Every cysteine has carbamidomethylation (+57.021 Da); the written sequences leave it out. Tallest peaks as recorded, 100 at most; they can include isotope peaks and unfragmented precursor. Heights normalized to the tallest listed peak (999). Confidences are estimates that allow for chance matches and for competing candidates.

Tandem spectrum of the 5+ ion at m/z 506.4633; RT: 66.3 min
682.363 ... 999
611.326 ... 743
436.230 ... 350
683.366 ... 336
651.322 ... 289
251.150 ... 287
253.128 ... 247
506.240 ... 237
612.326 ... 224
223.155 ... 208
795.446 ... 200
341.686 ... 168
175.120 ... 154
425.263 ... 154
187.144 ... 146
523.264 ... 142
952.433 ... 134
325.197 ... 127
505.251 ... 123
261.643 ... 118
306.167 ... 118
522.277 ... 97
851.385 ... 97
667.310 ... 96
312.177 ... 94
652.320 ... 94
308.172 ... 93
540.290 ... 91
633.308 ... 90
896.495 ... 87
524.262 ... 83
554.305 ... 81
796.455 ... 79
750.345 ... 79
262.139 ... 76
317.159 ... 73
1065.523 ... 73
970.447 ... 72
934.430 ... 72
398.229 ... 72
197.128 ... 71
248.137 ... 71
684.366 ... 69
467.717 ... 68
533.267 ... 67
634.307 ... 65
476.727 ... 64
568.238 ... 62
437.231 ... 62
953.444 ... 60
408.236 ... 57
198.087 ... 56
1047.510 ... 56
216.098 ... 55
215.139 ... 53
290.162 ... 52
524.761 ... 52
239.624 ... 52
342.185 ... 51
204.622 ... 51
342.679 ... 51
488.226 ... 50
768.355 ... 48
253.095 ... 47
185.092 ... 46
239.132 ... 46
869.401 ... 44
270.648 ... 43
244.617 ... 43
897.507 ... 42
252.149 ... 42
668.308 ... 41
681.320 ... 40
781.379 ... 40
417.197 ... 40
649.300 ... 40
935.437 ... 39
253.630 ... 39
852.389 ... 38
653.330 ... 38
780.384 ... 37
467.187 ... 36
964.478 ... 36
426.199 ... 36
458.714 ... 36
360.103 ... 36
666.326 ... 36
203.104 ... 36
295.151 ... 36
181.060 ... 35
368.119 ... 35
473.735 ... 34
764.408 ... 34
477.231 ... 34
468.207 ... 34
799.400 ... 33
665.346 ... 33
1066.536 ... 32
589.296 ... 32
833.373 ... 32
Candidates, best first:
* HIGQSQITVDHDVTTTIAGEIHR	confident, 99%
Modifications: none
Formula: C107H174N34O37
Calculated mass: 2527.2779 Da
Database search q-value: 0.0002
Precursor neutral mass: 2527.280 Da
Fragment annotation: {"175.120": "y1", "185.092": "internal-TT-H2O", "187.144": "internal-IT-CO", "197.128": "internal-IT-H2O", "198.087": "internal-QS-H2O", "203.104": "internal-TT", "204.622": "y3-NH3++", "215.139": "internal-IT", "216.098": "internal-QS", "223.155": "a2", "251.150": "b2", "253.095": "internal-DH", "253.128": "b5-H2O++", "253.630": "b5-H2O++ isotope", "262.139": "b5++", "290.162": "b3-H2O", "295.151": "y2-NH3", "306.167": "y5++", "308.172": "b3", "312.177": "y2", "317.159": "b6-H2O++", "341.686": "y6++", "342.185": "y6++ isotope", "368.119": "internal-DHD", "398.229": "y7++", "408.236": "y3-NH3", "417.197": "internal-DVTT", "425.263": "y3", "436.230": "b4", "437.231": "b4 isotope", "467.187": "internal-VDHD", "523.264": "b5", "554.305": "y4", "611.326": "y5", "612.326": "y5 isotope", "633.308": "b6-H2O", "634.307": "b6-H2O isotope", "651.322": "b6", "652.320": "b6 isotope", "665.346": "y6-NH3", "666.326": "b12++", "682.363": "y6", "683.366": "y6 isotope", "684.366": "y6 2nd isotope", "764.408": "b7", "795.446": "y7", "796.455": "y7 isotope", "896.495": "y8", "897.507": "y8 isotope"}

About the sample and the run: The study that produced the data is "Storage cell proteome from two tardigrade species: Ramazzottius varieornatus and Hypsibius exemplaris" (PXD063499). Species in the dataset: Ramazzottius varieornatus and Hypsibius exemplaris. Conditions of this sample: material: storage cells; treatment: starved 48 h. Proteins were digested with trypsin. Instrument and fragmentation method: Orbitrap Exploris 480, HCD.